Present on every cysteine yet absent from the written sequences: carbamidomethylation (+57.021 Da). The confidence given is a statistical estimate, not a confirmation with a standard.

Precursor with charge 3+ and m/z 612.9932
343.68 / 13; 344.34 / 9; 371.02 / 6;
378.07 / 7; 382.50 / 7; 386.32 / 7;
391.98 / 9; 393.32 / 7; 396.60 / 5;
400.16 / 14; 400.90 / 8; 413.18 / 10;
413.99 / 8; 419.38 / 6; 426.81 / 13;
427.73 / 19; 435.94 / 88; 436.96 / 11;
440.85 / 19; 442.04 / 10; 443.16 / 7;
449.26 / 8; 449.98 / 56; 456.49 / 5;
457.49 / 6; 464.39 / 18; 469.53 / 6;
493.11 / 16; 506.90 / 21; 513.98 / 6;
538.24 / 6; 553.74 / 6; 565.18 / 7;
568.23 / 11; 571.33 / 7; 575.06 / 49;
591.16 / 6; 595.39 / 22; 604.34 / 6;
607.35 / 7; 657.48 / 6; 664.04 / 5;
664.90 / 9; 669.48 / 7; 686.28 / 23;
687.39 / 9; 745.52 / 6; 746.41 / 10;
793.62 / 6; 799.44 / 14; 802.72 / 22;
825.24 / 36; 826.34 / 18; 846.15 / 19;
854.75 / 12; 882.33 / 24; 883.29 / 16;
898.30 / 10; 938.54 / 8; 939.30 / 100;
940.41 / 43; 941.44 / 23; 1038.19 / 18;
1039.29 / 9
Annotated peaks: 343.68 is b6++; 400.16 is b7++; 413.18 is y7++; 449.98 is b8++; 493.11 is y4-NH3+; 506.90 is b10++; 513.98 is b4+; 571.33 is b5+; 686.28 is b6+; 687.39 is b6+ isotope; 799.44 is b7+; 802.72 is b15++; 825.24 is y7+; 826.34 is y7+ isotope; 846.15 is b16++; 882.33 is y8+; 883.29 is y8+ isotope; 898.30 is b8+; 939.30 is y9+; 940.41 is y9+ isotope
Putative IDs: {"DRNKGDLVGGPAFYLSK": 0.99}
PTMs: none
Formula: C82H129N23O25
Calculated mass: 1835.9530 Da
Intensity explained: 47%
Cleavages seen: 9 of 16
Protein's organism: Trichococcus patagoniensis
Neutral mass: 1835.958 Da
Order taken from the database: D1-K4, P11-L15

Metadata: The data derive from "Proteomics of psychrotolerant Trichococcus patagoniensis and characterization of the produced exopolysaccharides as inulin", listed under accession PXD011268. Source species: Trichococcus patagoniensis. Experimental condition: strain: DSM 18806T; material: cells; treatment: growth at 30 °C; extract: French press lysate, in-gel tryptic digest; fraction: gel slice c. The digest was prepared with trypsin. Instrument: LTQ Orbitrap; fragmentation: CID. Fragment masses are of low resolution, good to about 0.5 m/z.